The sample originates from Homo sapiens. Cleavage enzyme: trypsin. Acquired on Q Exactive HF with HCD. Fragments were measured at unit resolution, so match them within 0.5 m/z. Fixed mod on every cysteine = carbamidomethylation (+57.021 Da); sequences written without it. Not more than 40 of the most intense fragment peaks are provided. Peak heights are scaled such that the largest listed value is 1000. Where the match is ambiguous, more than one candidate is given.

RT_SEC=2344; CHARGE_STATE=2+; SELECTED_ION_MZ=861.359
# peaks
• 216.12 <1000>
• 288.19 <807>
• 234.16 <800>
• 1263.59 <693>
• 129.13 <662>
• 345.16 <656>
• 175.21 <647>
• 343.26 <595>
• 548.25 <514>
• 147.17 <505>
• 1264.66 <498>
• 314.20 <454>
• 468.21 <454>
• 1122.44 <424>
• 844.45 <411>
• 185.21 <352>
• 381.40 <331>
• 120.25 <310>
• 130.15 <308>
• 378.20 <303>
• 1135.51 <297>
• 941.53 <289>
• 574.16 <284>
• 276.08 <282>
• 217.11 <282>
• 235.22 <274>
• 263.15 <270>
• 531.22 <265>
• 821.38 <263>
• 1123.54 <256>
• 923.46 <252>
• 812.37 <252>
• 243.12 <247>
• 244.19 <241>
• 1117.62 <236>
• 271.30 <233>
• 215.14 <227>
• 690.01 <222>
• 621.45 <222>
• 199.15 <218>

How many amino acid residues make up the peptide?
Residues: 14.

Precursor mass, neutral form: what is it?
Mass (neutral) 1720.703 Da, computed as (m/z − 1.00728) × 2.

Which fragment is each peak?
147.17 = y1, 234.16 = y2, 381.40 = y3, 468.21 = y4, 812.37 = y7, 941.53 = y8, 263.15 = b2, 378.20 = b3, 129.13 = y1-18, 923.46 = y8-18

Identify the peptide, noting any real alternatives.
1. FDDCDKEACLSFSK [0.99]

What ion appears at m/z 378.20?
You are looking at b3 at m/z 378.20, which corresponds to the first 3 residues (FDD), charge 1+.

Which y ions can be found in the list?
y1, y2, y3, y4, y7 and y8.

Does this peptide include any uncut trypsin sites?
Count: 1. Location: after K6.